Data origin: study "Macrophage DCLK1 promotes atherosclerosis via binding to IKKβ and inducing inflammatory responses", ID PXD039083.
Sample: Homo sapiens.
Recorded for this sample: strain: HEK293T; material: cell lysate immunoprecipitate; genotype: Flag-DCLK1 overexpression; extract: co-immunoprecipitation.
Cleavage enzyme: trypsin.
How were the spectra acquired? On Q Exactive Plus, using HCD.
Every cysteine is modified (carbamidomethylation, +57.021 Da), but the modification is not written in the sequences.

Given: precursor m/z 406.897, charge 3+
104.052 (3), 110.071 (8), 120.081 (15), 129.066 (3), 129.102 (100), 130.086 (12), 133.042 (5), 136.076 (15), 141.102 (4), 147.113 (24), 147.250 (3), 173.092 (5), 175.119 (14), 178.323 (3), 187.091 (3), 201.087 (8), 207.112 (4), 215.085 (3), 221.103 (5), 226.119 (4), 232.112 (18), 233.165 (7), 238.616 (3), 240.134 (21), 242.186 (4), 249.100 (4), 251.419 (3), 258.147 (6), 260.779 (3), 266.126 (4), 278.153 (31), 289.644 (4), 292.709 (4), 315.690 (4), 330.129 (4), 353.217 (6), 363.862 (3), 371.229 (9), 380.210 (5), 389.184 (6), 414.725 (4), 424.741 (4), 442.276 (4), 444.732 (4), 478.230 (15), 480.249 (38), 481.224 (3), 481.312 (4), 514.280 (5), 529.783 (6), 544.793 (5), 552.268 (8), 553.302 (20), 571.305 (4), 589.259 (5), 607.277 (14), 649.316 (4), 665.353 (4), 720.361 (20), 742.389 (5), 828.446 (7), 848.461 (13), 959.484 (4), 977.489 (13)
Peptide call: LKEKLEAEMK
Confidence in the match: 0.99
Runners-up: none
Mods: none; Formula: C53H95N13O17S; Monoisotopic mass: 1217.6690 Da; Intensity explained: 65%; Bond coverage: 8 of 9; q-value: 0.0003; Neutral mass: 1217.669 Da; Order not fixed by the main ion series: A7-E8
Fragment matches: 104.052 (imm(M)), 129.102 (y1-H2O+), 130.086 (y1-NH3+), 147.113 (y1+), 173.092 (EA-CO internal), 201.087 (EA internal), 240.134 (KE-H2O internal), 242.186 (b2+), 258.147 (KE internal), 278.153 (y2+), 330.129 (EAE internal), 353.217 (b3-H2O+), 371.229 (b3+), 389.184 (y3-H2O+), 478.230 (y4+), 480.249 (y8-H2O++), 481.312 (b4-H2O+), 544.793 (y9-NH3++), 553.302 (y9++), 589.259 (y5-H2O+), 607.277 (y5+), 720.361 (y6+), 848.461 (y7+), 959.484 (y8-H2O+), 977.489 (y8+)